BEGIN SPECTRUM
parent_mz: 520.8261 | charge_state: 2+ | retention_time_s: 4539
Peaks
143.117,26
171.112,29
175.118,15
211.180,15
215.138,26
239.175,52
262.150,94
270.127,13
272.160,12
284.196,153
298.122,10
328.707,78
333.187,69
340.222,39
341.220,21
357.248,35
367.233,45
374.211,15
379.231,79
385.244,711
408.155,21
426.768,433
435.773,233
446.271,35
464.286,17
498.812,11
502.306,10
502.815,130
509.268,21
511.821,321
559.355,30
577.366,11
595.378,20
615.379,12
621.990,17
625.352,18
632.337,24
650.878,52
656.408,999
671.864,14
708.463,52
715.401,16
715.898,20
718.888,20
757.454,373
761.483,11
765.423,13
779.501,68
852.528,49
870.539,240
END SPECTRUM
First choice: GILTPILASR
Certainty: firm, 99%
Mods: none
Molecular formula: C47H85N13O13
Monoisotopic mass: 1039.6390 Da
Error: -1.3 ppm
Intensity explained: 88%
Bond coverage: 8 of 9
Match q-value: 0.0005
Peaks accounted for: 656.41 -> y6; 385.24 -> b4; 426.77 -> y8-18^2; 757.45 -> y7; 511.82 -> precursor-18^2; 870.54 -> y8; 435.77 -> y8^2; 284.20 -> b3; 262.15 -> y2; 379.23 -> y7^2; 328.71 -> y6^2; 333.19 -> y3; 779.50 -> b8; 708.46 -> b7; 852.53 -> y8-18; 367.23 -> b4-18; 357.25 -> a4; 446.27 -> y4; 559.36 -> y5; 171.11 -> b2; 215.14 -> int LT; 143.12 -> a2; 595.38 -> b6; 464.29 -> b5-18; 175.12 -> y1; 272.16 -> int LAS; 577.37 -> b6-18; 761.48 -> b8-18

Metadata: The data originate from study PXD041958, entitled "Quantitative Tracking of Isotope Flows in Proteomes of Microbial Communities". The study develops a proteomic stable isotope probing method that identifies and quantifies 15N incorporation into thousands of proteins from microbial community samples. It was validated with acid mine drainage biofilm standards of known 15N enrichment and then used to follow 15N flow from established into regrowing biofilms over time. These runs are repeat injections of one dynamic SIP sample at the first time point. Sample details: organism: acid mine drainage microbial community; material: biofilm; time: time point 0; setting: laboratory bioreactor, 40 °C, aerobic. Digestion was done with trypsin. Fragmentation was carried out by CID, with LTQ Orbitrap Velos as the instrument.